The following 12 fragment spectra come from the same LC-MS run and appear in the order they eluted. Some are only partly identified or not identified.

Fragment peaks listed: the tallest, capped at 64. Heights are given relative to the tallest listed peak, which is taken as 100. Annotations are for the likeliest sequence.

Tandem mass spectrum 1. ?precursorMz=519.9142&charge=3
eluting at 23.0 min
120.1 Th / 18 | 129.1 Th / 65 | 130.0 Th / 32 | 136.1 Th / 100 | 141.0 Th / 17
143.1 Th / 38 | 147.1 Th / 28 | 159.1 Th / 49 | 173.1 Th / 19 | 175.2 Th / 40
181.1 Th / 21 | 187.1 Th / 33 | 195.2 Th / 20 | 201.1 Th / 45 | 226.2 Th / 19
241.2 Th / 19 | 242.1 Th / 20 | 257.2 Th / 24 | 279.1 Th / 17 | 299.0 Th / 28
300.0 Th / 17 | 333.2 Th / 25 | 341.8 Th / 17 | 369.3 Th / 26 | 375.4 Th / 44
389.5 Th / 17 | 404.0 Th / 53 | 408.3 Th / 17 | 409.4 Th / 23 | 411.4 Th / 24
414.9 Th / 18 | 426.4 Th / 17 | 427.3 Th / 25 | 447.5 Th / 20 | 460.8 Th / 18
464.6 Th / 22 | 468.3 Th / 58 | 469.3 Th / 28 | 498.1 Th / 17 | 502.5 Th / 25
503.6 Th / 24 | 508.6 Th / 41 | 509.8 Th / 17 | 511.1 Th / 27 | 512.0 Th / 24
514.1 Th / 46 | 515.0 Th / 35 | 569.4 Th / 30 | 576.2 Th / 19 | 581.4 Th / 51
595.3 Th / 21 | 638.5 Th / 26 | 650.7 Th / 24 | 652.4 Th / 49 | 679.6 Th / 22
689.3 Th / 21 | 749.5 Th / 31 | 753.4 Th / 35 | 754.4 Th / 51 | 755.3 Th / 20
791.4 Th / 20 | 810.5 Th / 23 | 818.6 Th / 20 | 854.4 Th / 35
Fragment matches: 136.1 [Imm-Y], 175.2 [y_1], 369.3 [y_2], 375.4 [y_6^2], 404.0 [y_7^2], 447.5 [y_8^2], 468.3 [y_3], 514.1 [precursor-H2O^3], 569.4 [y_10^2], 581.4 [y_4], 595.3 [b_11^2], 652.4 [y_5], 749.5 [y_6], 791.4 [b_7-H2O]
Proposed peptide: QEYDESGPAIVH[+57.0215]R
Probability: 0.90
Modified residues: carbamidomethylation on H12 | Precursor error: -0.7 ppm | Bonds covered: 9 of 12 | Neutral mass: 1556.721 Da

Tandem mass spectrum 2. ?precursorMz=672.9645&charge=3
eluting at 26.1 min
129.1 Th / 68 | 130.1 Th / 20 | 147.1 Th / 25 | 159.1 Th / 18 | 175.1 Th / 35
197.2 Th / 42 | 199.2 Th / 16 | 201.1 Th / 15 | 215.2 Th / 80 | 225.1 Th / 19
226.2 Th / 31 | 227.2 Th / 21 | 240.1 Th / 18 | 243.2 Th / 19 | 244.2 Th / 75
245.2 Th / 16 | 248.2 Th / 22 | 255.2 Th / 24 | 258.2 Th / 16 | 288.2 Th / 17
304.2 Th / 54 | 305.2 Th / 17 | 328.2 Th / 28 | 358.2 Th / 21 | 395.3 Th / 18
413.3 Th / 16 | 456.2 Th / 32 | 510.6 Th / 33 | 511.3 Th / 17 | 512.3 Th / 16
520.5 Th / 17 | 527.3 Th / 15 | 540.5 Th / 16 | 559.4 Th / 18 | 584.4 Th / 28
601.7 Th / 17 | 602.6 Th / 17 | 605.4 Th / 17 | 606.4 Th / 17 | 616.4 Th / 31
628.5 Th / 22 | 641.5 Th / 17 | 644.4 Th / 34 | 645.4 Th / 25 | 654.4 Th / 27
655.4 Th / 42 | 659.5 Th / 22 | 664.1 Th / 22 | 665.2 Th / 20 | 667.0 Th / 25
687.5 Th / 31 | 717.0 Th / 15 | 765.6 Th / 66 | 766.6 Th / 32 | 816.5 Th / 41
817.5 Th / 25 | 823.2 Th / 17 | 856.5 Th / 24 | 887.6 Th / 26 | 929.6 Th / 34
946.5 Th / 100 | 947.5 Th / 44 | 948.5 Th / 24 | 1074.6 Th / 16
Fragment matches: 159.1 [Imm-W], 175.1 [y_1], 215.2 [a_2], 225.1 [b_2-H2O], 243.2 [b_2], 304.2 [y_2], 510.6 [y_12^3], 584.4 [b_5 or b_10^2], 605.4 [y_4], 659.5 [y_10^2], 667.0 [precursor-H2O^3], 717.0 [y_11^2], 765.6 [y_12^2], 823.2 [y_13^2], 887.6 [y_14^2], 946.5 [y_7], 947.5 [y_7 isotope], 1074.6 [y_8]
Proposed peptide: EIEDPDDKKPEDWDER selected as M+1
Probability: 0.99
Modified residues: none | Bonds covered: 10 of 15 | Neutral mass: 2015.872 Da (M+1 peak)

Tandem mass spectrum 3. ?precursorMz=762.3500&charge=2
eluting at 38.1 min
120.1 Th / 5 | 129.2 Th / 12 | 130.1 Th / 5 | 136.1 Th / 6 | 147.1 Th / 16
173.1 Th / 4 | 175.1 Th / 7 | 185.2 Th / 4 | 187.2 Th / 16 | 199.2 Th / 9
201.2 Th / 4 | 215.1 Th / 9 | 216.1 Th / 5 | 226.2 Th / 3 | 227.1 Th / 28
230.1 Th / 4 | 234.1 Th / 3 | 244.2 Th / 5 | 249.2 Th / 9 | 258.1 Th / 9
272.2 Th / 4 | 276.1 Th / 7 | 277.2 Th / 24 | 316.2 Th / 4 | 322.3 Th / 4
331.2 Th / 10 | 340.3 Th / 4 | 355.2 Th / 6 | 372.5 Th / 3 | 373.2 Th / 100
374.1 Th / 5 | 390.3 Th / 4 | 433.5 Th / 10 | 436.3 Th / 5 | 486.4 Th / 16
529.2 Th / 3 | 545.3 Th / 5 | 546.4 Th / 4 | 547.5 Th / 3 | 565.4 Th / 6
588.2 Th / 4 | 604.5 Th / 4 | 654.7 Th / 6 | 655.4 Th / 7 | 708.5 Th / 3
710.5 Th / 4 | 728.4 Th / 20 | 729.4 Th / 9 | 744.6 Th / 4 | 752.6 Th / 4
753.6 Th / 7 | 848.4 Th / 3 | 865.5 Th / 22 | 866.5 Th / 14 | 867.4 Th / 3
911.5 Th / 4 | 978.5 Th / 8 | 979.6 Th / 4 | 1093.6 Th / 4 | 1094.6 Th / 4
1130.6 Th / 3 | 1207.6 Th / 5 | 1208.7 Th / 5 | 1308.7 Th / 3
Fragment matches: 120.1 [Imm-F], 136.1 [Imm-Y], 175.1 [y_1], 187.2 [a_2], 215.1 [b_2], 316.2 [b_3], 322.3 [y_2], 433.5 [y_6^2], 436.3 [y_3], 545.3 [b_5], 565.4 [y_4], 604.5 [y_9^2], 728.4 [y_5], 729.4 [y_5 isotope], 848.4 [y_6-NH3], 865.5 [y_6], 866.5 [y_6 isotope], 978.5 [y_7], 979.6 [y_7 isotope], 1093.6 [y_8], 1207.6 [y_9], 1308.7 [y_10]
Proposed peptide: DVTNDIHYENFR selected as M+1
Probability: 0.99
Modified residues: none | Bonds covered: 10 of 11 | Neutral mass: 1522.685 Da (M+1 peak)

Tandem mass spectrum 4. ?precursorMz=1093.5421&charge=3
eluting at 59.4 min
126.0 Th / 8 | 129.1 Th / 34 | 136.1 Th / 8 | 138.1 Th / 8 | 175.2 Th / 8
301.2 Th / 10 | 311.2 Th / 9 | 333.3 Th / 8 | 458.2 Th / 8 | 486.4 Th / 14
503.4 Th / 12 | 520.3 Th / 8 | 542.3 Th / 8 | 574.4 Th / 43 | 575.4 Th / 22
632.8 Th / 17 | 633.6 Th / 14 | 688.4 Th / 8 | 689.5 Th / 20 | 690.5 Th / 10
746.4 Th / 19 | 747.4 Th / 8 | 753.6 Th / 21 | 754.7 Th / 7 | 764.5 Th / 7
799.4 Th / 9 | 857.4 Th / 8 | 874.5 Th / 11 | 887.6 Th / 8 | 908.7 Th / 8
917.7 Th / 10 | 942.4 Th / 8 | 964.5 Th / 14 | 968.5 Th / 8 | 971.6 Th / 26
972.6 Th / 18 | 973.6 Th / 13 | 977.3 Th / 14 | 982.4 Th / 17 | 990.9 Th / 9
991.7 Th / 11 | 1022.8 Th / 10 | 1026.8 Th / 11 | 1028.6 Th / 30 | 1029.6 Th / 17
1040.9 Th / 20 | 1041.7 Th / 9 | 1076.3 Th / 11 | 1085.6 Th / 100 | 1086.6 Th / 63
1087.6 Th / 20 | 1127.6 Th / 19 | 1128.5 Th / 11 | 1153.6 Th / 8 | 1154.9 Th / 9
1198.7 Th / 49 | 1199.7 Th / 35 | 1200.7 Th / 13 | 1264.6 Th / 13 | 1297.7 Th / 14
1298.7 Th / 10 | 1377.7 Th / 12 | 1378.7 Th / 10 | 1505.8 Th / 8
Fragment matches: 136.1 [Imm-Y], 175.2 [y_1], 333.3 [y_3], 486.4 [y_10^2 or y_5-NH3], 503.4 [y_5], 520.3 [b_4], 574.4 [y_6], 575.4 [y_6 isotope], 632.8 [b_10^2], 689.5 [b_11^2 or y_7], 746.4 [y_8], 753.6 [b_12^2], 764.5 [b_6], 857.4 [y_9-NH3], 874.5 [y_9], 908.7 [b_16-H2O^2], 917.7 [b_16^2], 964.5 [b_8], 971.6 [y_10], 972.6 [y_10 isotope], 1028.6 [y_11], 1029.6 [y_11 isotope], 1040.9 [b_18^2], 1076.3 [y_22^2], 1085.6 [y_12], 1086.6 [y_12 isotope], 1127.6 [b_9], 1128.5 [b_9 isotope], 1198.7 [y_13], 1199.7 [y_13 isotope], 1264.6 [b_10], 1297.7 [y_14], 1298.7 [y_14 isotope], 1377.7 [b_11], 1378.7 [b_11 isotope], 1505.8 [b_12]
Proposed peptide: KYLDEDTVYHLQPSGSFVIGGPQGDAGLTGR selected as M+1
Probability: 0.99
Modified residues: none | Bonds covered: 19 of 30 | Neutral mass: 3277.604 Da (M+1 peak)

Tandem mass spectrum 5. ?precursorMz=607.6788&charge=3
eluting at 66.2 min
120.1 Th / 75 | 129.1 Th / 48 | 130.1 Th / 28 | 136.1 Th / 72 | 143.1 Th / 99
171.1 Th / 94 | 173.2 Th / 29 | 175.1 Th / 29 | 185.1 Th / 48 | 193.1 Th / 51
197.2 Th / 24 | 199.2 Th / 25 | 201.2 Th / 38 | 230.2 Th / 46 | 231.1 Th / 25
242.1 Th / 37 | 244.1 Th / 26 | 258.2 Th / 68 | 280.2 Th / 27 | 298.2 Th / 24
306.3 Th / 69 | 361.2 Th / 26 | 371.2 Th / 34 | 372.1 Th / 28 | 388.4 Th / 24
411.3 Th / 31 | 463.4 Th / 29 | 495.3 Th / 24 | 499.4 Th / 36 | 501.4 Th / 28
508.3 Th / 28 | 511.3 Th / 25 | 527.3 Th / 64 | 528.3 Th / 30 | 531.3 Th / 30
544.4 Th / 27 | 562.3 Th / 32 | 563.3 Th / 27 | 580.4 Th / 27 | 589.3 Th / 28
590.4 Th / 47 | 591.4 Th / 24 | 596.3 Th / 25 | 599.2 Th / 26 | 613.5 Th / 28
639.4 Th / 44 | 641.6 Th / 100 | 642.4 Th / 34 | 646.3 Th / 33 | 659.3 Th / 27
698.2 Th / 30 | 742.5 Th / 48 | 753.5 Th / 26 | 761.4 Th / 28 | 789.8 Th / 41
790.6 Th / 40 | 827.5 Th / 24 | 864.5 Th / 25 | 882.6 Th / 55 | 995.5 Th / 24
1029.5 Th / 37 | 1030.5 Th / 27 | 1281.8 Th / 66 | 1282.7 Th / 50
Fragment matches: 129.1 [y_1-H2O], 136.1 [Imm-Y], 143.1 [a_2], 171.1 [b_2], 242.1 [b_3], 388.4 [y_3], 501.4 [y_4], 511.3 [a_6], 527.3 [y_13^3], 641.6 [y_10^2], 698.2 [y_11^2], 789.8 [y_13^2], 827.5 [y_6], 1281.8 [y_10], 1282.7 [y_10 isotope]
Proposed peptide: GLAPSLPEDLYYLIKK selected as M+1
Probability: 0.99
Modified residues: none | Bonds covered: 7 of 15 | Neutral mass: 1820.015 Da (M+1 peak)

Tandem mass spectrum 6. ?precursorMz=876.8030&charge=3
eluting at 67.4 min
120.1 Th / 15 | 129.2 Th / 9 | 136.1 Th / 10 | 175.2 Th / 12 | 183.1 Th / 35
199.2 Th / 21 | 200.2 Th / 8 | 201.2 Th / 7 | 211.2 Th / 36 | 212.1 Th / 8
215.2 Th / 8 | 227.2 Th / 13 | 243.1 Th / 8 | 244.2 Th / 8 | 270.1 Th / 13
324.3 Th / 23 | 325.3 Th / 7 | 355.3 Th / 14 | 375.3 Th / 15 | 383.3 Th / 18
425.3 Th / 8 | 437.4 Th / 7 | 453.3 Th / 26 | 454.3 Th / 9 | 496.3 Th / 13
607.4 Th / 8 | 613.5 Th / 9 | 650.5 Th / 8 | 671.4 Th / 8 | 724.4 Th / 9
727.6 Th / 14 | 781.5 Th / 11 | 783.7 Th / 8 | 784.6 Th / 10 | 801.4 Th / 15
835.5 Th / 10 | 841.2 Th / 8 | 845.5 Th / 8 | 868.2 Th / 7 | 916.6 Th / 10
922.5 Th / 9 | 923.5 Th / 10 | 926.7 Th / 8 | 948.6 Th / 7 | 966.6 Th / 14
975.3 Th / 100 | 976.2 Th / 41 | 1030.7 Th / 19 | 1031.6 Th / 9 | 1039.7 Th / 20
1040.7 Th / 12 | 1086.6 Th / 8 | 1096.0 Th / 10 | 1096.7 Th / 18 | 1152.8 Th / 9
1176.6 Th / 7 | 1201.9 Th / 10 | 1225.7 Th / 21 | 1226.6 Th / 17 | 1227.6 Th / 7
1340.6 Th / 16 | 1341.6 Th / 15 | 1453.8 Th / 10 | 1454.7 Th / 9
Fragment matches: 136.1 [Imm-Y], 175.2 [y_1], 199.2 [a_2], 227.2 [b_2], 324.3 [b_3], 375.3 [y_3], 437.4 [b_4], 613.5 [y_11^2], 650.5 [y_18^3], 727.6 [y_13^2], 781.5 [y_6], 801.4 [y_22^3], 926.7 [y_17^2], 948.6 [b_9], 975.3 [y_18^2], 1030.7 [y_19-H2O^2], 1039.7 [y_19^2], 1096.0 [y_20^2], 1152.8 [y_21^2], 1225.7 [y_11], 1226.6 [y_11 isotope], 1340.6 [y_12], 1341.6 [y_12 isotope], 1453.8 [y_13], 1454.7 [y_13 isotope]
Proposed peptide: LLPLLEPGDIIIDGGNSEYKDSIR selected as M+1
Probability: 0.95
Modified residues: none | Bonds covered: 13 of 23 | Neutral mass: 2627.387 Da (M+1 peak)

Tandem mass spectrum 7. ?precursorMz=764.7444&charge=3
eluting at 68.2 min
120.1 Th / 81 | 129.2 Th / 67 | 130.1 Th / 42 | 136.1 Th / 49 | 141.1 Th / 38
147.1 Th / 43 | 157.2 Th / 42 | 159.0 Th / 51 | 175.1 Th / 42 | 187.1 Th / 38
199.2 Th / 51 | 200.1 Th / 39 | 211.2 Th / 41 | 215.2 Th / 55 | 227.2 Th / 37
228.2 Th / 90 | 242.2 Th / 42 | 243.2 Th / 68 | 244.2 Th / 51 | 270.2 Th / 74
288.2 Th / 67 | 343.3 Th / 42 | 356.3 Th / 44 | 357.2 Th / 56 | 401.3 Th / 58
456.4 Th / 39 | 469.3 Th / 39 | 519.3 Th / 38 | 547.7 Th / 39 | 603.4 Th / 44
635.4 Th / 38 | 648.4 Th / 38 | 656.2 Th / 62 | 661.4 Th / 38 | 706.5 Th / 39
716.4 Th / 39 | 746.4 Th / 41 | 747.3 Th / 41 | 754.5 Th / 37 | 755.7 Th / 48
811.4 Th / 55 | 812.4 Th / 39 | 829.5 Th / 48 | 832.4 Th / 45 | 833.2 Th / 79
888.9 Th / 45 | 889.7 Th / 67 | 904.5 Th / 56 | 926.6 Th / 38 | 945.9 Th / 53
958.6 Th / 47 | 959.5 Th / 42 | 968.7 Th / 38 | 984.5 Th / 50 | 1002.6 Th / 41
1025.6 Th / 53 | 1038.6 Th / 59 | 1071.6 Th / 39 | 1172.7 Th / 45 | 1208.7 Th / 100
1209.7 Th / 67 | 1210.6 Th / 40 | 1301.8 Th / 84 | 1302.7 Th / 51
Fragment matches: 129.2 [y_1-H2O], 136.1 [Imm-Y], 147.1 [y_1], 159.0 [b_2], 270.2 [b_3-H2O], 288.2 [b_3], 401.3 [b_4], 519.3 [y_4], 648.4 [y_5], 661.4 [y_11^2], 754.5 [y_13^2], 811.4 [y_6], 832.4 [y_15^2], 888.9 [y_16^2], 945.9 [y_17^2], 1038.6 [y_8], 1208.7 [y_10], 1209.7 [y_10 isotope]
Proposed peptide: GTELLLGVDALGLNIYEKEDK selected as M+2
Probability: 0.99
Modified residues: none | Bonds covered: 13 of 20 | Neutral mass: 2291.211 Da (M+2 peak)

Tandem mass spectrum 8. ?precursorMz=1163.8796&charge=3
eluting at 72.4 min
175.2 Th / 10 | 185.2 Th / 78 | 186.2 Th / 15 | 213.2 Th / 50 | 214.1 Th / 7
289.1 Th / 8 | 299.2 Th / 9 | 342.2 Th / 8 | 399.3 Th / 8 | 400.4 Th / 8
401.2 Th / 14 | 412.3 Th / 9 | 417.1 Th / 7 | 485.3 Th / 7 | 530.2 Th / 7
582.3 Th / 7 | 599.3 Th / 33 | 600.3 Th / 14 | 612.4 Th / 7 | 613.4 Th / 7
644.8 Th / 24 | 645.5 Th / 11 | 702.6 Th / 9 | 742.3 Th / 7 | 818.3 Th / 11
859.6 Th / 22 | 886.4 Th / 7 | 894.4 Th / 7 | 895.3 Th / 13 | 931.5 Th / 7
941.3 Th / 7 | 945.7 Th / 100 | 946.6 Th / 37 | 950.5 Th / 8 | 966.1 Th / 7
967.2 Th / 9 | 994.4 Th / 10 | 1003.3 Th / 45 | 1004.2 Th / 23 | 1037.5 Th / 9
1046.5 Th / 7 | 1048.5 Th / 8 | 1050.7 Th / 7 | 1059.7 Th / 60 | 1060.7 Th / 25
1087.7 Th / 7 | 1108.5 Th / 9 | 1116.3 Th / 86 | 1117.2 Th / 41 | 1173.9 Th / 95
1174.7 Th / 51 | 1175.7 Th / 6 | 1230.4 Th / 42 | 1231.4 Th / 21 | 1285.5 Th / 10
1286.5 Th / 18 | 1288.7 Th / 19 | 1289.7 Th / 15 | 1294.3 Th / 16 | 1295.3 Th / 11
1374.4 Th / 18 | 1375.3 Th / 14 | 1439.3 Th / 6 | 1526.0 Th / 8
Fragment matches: 175.2 [y_1], 185.2 [a_2], 213.2 [b_2], 485.3 [y_3], 582.3 [y_4-NH3], 599.3 [y_4], 600.3 [y_4 isotope], 644.8 [y_10^2], 702.6 [y_11^2], 742.3 [b_7], 859.6 [y_14^2], 895.3 [y_15^2], 945.7 [y_16^2], 994.4 [y_17-NH3^2 or y_17-H2O^2], 1003.3 [y_17^2], 1037.5 [y_8-NH3], 1050.7 [y_18-H2O^2], 1059.7 [y_18^2], 1108.5 [y_9-NH3], 1116.3 [y_19^2], 1173.9 [y_20^2], 1230.4 [y_21^2], 1288.7 [y_10], 1289.7 [y_10 isotope], 1294.3 [y_22^2], 1374.4 [y_23^2]
Proposed peptide: VILDGDEC[+57.0215]QIDILDTAGQEDYAAIRDNYFR selected as M+1
Probability: 0.95
Modified residues: carbamidomethylation on C8 | Bonds covered: 16 of 29 | Neutral mass: 3488.617 Da (M+1 peak)

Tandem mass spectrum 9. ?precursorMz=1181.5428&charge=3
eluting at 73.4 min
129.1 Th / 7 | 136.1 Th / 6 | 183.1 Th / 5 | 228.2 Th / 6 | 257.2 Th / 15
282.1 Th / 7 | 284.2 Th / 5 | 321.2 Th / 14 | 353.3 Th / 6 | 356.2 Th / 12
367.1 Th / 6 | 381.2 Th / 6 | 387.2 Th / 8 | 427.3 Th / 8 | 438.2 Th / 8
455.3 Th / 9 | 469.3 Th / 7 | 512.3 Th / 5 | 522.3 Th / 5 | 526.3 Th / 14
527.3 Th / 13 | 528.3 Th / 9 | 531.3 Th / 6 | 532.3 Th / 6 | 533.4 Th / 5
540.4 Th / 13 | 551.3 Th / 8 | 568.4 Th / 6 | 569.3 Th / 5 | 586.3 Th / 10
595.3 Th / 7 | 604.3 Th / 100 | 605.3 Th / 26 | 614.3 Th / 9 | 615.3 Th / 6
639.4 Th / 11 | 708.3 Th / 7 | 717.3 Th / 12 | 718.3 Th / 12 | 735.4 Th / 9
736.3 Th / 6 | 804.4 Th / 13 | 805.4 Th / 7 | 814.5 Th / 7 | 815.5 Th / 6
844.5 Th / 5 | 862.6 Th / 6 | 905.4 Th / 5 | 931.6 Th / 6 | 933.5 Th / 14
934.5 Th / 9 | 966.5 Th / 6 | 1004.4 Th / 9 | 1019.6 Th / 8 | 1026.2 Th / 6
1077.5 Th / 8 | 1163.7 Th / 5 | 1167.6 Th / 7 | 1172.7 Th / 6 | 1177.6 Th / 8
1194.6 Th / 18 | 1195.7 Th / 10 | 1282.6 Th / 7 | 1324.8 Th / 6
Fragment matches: 136.1 [Imm-Y], 257.2 [b_3], 321.2 [y_3], 356.2 [b_4], 427.3 [a_5], 438.2 [b_5-NH3], 455.3 [b_5], 526.3 [b_6], 586.3 [y_6-H2O], 604.3 [y_6], 605.3 [y_6 isotope], 639.4 [b_7], 717.3 [y_7], 804.4 [y_8], 805.4 [y_8 isotope], 933.5 [y_9], 934.5 [y_9 isotope], 1004.4 [y_10], 1167.6 [y_11], 1172.7 [b_11], 1282.6 [y_12]
Proposed peptide: GAQVVALPEC[+57.0215]FNSPYGTSYFADYAESIPGESSK selected as M+1
Probability: 0.98
Modified residues: carbamidomethylation on C10 | Bonds covered: 14 of 32 | Neutral mass: 3541.607 Da (M+1 peak)

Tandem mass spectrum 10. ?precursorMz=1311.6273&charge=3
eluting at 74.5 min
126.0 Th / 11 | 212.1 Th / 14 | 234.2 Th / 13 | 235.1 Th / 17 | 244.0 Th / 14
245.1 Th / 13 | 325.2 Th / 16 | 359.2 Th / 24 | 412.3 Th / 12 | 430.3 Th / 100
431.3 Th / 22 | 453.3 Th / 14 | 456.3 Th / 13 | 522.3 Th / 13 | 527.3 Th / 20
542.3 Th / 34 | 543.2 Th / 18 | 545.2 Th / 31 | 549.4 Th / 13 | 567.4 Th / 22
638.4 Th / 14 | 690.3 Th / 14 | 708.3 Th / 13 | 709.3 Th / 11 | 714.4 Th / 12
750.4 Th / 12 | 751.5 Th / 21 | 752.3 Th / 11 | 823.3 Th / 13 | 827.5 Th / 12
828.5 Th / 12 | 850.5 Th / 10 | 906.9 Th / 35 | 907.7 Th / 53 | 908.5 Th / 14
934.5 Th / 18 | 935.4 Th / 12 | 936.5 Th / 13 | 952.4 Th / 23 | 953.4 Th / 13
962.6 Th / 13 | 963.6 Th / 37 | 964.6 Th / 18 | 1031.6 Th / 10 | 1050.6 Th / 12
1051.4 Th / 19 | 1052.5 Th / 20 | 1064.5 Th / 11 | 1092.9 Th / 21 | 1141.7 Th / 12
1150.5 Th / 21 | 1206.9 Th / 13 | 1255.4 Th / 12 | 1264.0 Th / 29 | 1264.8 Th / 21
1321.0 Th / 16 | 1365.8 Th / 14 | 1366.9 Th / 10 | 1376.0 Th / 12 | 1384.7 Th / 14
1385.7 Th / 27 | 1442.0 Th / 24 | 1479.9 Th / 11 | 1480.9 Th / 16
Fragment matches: 234.2 [y_2], 359.2 [b_4], 430.3 [y_4 or b_5], 527.3 [b_6-H2O], 545.2 [b_6], 549.4 [y_5-H2O], 567.4 [y_5], 638.4 [y_6], 690.3 [b_7-H2O], 708.3 [b_7], 751.5 [y_7], 752.3 [y_7 isotope], 823.3 [b_8], 907.7 [y_17^2], 952.4 [b_9], 953.4 [b_9 isotope], 963.6 [y_9], 964.6 [y_9 isotope], 1051.4 [b_10], 1064.5 [y_10], 1141.7 [y_21-H2O^2], 1150.5 [y_21^2], 1321.0 [y_24^2], 1365.8 [y_13], 1366.9 [y_13 isotope], 1385.7 [y_25^2], 1442.0 [y_26^2], 1480.9 [y_14]
Proposed peptide: ADDGADYDEVIEINLDELEPHVN[+0.9840]GPFTPDLAHPVSK
Probability: 0.55
Lower-ranked matches: ADDGADYDEVIEINLDELEPHVNGPFTPDLAHPVSK selected as M+1, probability 0.35; something unlisted, probability 0.10
Neutral mass: 3931.860 Da

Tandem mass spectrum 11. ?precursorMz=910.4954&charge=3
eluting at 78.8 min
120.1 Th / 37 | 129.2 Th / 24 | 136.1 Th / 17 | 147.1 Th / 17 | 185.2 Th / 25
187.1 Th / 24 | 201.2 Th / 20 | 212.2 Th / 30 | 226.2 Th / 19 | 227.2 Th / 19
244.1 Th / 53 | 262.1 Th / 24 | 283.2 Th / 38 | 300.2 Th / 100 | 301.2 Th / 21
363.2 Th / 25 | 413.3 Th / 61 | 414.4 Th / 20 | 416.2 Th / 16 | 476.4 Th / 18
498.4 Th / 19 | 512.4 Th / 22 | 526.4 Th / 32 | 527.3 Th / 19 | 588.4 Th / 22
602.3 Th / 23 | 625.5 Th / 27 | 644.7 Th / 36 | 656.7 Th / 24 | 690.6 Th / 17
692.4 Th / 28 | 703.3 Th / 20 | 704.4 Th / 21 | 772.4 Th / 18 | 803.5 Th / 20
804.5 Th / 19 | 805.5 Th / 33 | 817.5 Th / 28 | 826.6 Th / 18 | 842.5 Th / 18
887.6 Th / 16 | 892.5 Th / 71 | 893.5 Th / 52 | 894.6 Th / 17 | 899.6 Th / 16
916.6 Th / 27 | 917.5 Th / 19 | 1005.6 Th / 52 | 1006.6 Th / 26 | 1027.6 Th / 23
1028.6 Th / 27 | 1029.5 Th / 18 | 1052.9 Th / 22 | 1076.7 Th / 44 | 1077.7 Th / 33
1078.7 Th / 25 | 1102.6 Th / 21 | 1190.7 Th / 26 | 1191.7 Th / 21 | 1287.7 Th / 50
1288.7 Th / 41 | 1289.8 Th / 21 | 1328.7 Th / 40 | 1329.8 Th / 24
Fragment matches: 120.1 [Imm-F], 129.2 [y_1-H2O], 147.1 [y_1], 187.1 [b_2], 244.1 [y_2-H2O], 262.1 [y_2], 300.2 [b_3], 363.2 [y_3], 413.3 [b_4], 414.4 [b_4 isotope], 476.4 [y_4], 498.4 [a_5], 526.4 [b_5], 625.5 [b_6], 644.7 [y_12^2], 692.4 [y_6], 805.5 [y_7], 892.5 [y_8], 893.5 [y_8 isotope], 1005.6 [y_9], 1006.6 [y_9 isotope], 1052.9 [y_19^2], 1076.7 [y_10], 1077.7 [y_10 isotope], 1190.7 [y_11], 1191.7 [y_11 isotope], 1287.7 [y_12], 1288.7 [y_12 isotope], 1328.7 [b_12], 1329.8 [b_12 isotope]
Proposed peptide: DALLLVFANKQDLPNALSITDITDK selected as M+1
Probability: 0.55
Lower-ranked matches: DALLLVFANKQDLPN[+0.9840]ALSITDITDK, probability 0.35; DALLLVFAN[+0.9840]KQDLPNALSITDITDK, probability 0.05
Neutral mass: 2728.464 Da (M+1 peak)

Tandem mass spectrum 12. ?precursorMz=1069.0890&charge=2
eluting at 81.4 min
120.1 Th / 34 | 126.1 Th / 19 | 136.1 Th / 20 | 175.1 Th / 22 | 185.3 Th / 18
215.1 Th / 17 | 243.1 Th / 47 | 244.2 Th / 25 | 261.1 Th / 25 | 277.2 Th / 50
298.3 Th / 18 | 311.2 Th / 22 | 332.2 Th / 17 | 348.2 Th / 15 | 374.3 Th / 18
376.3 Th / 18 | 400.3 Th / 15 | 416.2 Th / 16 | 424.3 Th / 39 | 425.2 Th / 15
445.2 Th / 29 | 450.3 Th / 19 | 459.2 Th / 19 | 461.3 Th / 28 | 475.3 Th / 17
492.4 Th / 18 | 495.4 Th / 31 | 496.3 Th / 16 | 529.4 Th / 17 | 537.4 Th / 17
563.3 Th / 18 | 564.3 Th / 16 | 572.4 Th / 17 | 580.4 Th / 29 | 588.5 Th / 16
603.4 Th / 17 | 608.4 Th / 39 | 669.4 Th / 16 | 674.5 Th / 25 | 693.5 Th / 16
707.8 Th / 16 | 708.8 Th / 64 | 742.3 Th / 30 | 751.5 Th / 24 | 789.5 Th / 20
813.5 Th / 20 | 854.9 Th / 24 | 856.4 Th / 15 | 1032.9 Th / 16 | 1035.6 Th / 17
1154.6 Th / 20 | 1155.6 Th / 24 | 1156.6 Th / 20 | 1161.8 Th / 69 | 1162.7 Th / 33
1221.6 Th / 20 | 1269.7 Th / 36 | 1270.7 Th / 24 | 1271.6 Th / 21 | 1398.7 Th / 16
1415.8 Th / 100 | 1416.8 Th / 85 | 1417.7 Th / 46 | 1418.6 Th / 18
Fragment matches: 120.1 [Imm-F], 136.1 [Imm-Y], 243.1 [b_2-H2O], 261.1 [b_2], 374.3 [y_3], 424.3 [b_3], 425.2 [b_3 isotope], 537.4 [b_4], 580.4 [a_5], 603.4 [y_5], 608.4 [b_5], 674.5 [y_6], 693.5 [a_6], 708.8 [y_13^2], 789.5 [y_7], 1035.6 [y_9], 1221.6 [y_11], 1415.8 [y_13], 1416.8 [y_13 isotope]
Proposed peptide: LFYLALPPSVFVDATQNIK selected as M+1
Probability: 0.99
Modified residues: none | Bonds covered: 11 of 18 | Neutral mass: 2136.163 Da (M+1 peak)

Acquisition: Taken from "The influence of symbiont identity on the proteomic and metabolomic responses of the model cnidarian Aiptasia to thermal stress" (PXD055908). Species: Exaiptasia diaphana. Experimental condition: material: host tissue fraction (symbionts removed). The peptides result from digestion with trypsin. The fragmentation method was HCD, and the measurements were made on Orbitrap Fusion Lumos. MS2 resolution: low (0.5 m/z tolerance).